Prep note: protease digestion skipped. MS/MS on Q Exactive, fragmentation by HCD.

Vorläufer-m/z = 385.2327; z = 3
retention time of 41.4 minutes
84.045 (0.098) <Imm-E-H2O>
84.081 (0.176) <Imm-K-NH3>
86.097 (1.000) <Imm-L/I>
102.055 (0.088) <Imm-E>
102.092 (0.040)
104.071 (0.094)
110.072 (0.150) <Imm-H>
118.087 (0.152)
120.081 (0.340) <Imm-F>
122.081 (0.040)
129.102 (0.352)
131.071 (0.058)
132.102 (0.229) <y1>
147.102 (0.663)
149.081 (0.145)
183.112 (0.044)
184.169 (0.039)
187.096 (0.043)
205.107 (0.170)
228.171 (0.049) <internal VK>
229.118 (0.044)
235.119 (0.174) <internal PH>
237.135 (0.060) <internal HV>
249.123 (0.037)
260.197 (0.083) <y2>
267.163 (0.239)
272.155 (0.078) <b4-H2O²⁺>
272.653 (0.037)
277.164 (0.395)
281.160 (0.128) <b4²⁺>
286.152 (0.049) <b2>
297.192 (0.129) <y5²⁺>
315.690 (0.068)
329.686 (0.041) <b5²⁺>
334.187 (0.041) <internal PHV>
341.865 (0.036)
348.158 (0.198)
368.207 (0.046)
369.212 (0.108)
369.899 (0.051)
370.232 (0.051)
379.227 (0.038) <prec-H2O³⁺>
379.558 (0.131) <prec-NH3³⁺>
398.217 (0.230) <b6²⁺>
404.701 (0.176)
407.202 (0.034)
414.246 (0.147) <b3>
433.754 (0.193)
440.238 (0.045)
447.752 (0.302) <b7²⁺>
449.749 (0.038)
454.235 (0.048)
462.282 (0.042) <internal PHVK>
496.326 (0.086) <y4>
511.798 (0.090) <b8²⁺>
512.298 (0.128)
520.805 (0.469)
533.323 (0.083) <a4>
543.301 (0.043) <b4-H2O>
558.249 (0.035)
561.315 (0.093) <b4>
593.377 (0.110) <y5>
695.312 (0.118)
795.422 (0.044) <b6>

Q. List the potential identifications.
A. REKFPHVKL, almost certain, 99%

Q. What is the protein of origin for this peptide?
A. CDK5 and ABL1 enzyme substrate 2 (CABLES2, Q9BTV7), residues 349 to 357.

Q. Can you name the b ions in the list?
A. b2, b3, b4, b5, b6, b7 and b8.

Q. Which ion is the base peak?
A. m/z 86.097 = Imm-L/I; the immonium ion of leucine or isoleucine.

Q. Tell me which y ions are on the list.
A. y1, y2, y4 and y5.